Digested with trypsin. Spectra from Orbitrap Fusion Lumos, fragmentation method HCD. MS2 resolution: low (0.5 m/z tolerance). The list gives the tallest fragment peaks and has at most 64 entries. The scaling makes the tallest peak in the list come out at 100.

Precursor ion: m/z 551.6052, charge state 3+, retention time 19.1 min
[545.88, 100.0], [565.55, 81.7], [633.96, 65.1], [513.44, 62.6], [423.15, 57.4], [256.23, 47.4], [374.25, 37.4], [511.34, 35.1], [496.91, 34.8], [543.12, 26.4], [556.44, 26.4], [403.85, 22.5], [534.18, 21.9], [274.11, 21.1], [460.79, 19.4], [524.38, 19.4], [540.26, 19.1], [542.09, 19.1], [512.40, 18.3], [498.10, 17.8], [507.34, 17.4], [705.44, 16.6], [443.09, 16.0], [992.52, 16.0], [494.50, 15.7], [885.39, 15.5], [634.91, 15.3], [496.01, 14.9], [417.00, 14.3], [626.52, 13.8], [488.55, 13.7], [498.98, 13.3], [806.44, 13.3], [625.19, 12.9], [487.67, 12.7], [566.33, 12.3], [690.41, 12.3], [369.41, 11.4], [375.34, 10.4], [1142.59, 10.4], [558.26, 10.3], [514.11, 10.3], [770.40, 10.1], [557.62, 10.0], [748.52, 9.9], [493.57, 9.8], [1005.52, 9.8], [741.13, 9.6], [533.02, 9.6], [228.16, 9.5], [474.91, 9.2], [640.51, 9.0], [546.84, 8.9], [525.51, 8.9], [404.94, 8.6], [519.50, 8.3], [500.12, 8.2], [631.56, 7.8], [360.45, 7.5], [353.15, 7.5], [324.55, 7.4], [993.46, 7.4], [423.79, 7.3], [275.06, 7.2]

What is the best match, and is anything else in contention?
1. DGTIHHSVTGHHGAAR | secure

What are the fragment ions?
228.16 → y2-H2O+
256.23 → y5++ or b3-H2O+
274.11 → b3+
324.55 → y6++
353.15 → y7++
374.25 → y4+
375.34 → y4+ isotope
403.85 → y8++
423.15 → y12+++
474.91 → b9++
494.50 → b10-H2O++ or y14+++
496.91 → y10++
511.34 → y5+
513.44 → y15+++
524.38 → b5+
525.51 → b5+ isotope
545.88 → parent-H2O+++
556.44 → y11-H2O++
565.55 → y11++
631.56 → b12-H2O++
633.96 → y12++
640.51 → b12++
690.41 → y13++
705.44 → y7+
741.13 → y14++
748.52 → b7+
806.44 → y8+
992.52 → y10+
993.46 → y10+ isotope
1005.52 → b10+
1142.59 → b11+

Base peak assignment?
The ion parent-H2O+++ accounts for m/z 545.88: the whole peptide after loss of water.

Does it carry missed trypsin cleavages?
It has none.

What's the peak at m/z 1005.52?
m/z 1005.52 is identified as b10+, representing the first 10 residues (DGTIHHSVTG), charge 1+.

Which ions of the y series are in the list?
y4, y5, y6, y7, y8, y10, y11, y12, y13, y14 and y15.